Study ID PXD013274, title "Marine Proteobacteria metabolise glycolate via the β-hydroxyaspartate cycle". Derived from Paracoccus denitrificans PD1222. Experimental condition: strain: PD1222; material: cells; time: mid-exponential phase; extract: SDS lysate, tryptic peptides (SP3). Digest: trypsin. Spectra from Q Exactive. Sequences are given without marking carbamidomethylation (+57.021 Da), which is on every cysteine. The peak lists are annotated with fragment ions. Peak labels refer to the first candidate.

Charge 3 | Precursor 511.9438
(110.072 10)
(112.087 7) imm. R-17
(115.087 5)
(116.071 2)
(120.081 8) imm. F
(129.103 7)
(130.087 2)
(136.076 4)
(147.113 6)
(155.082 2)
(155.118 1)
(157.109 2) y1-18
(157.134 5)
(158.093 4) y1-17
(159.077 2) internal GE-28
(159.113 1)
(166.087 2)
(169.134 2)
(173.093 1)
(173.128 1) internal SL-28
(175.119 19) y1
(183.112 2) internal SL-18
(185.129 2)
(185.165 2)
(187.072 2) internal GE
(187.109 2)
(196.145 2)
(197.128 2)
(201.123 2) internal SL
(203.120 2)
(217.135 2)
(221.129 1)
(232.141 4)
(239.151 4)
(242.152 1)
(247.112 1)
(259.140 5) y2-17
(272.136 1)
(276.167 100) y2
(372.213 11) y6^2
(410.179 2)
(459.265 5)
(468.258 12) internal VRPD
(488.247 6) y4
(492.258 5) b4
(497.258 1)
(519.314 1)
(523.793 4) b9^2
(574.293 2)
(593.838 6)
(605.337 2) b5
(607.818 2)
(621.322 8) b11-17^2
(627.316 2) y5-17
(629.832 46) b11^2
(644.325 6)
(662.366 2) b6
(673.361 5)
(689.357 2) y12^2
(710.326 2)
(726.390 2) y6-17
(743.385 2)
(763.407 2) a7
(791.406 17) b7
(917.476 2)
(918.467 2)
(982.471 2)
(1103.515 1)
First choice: RFTSLGEVRPDTR (firm)
Calculated monoisotopic mass: 1532.8059 Da
Mass error: +2.4 ppm
Matched intensity: 70%
Bonds covered: 8 of 12
Protein: LPS-assembly protein LptD (lptD, A1B0G7)
Position in protein: 765-777
Organism: Paracoccus denitrificans